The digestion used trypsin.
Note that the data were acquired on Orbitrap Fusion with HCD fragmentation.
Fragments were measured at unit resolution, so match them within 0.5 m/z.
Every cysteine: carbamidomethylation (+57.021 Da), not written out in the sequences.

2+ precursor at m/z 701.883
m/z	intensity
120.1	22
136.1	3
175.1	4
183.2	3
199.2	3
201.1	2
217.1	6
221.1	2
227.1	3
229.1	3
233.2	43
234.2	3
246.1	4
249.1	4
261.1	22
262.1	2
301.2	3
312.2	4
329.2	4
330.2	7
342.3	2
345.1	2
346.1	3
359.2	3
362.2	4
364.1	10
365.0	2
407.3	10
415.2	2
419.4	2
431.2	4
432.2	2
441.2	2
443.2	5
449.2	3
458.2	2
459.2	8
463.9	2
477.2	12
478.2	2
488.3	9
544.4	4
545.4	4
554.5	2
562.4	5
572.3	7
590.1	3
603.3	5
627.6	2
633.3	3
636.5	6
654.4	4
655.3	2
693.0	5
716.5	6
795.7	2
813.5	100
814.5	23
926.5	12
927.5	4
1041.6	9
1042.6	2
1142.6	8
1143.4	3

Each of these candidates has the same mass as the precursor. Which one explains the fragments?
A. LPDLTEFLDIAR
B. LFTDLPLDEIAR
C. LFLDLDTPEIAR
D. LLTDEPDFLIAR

Candidate B.

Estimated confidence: near certain, 99%
Annotation: 120.1 [immonium F] | 175.1 [y1] | 229.1 [y2-NH3] | 233.2 [a2] | 246.1 [y2] | 261.1 [b2] | 359.2 [y3] | 362.2 [b3] | 407.3 [y7++] | 449.2 [a4] | 459.2 [b4-H2O] | 463.9 [y8++] | 477.2 [b4] | 478.2 [b4 M+1] | 488.3 [y4] | 562.4 [a5] | 572.3 [b5-H2O] | 603.3 [y5] | 693.0 [parent-H2O++] | 716.5 [y6] | 813.5 [y7] | 814.5 [y7 M+1] | 926.5 [y8] | 927.5 [y8 M+1] | 1041.6 [y9] | 1042.6 [y9 M+1] | 1142.6 [y10] | 1143.4 [y10 M+1]